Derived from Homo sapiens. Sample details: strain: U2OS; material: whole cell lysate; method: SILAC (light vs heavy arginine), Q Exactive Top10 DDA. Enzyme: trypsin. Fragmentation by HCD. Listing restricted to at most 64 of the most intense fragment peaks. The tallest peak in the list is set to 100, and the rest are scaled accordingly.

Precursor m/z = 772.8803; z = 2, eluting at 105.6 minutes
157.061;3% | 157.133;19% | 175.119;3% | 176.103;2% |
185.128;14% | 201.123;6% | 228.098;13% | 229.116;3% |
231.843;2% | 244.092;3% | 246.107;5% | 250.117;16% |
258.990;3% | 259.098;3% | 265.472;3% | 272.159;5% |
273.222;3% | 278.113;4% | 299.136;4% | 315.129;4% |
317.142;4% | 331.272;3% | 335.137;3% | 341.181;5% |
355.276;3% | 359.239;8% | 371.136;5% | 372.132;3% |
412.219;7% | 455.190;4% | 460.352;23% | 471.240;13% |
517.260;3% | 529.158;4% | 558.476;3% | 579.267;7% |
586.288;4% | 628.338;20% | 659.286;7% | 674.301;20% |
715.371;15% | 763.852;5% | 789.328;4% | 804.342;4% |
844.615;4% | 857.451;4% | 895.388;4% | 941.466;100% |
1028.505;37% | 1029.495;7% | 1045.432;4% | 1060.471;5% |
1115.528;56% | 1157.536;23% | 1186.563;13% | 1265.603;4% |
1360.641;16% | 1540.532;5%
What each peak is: 175.119 = y1 +R; 359.239 = y3 +AL; 628.338 = y6 +PGD; 715.371 = y7 +S; 941.466 = y9 +PQ[+0.9840]; 471.240 = y9++; 1028.505 = y10 +S; 1115.528 = y11 +S; 1186.563 = y12 +A; 1360.641 = y14 +SS; 185.128 = b2 +AI; 272.159 = b3 +S; 517.260 = b6 +SAS; 341.181 = b4-H2O; 412.219 = b5-H2O; 586.288 = b7-H2O; 157.133 = a2; 201.123 = internal IS; 228.098 = internal SSA-H2O; 244.092 = internal GDA; 246.107 = internal SSA
Match: AISSASSPQ[+0.9840]SPGDALR (99%)
Modified residues: deamidation on Q9 | Molecular formula: C63H105N19O26 | Theoretical neutral mass: 1543.7478 Da | Error: -1.1 ppm | Intensity explained: 63% | Source protein: Zinc finger RNA-binding protein (ZFR, Q96KR1) | Neutral mass: 1543.746 Da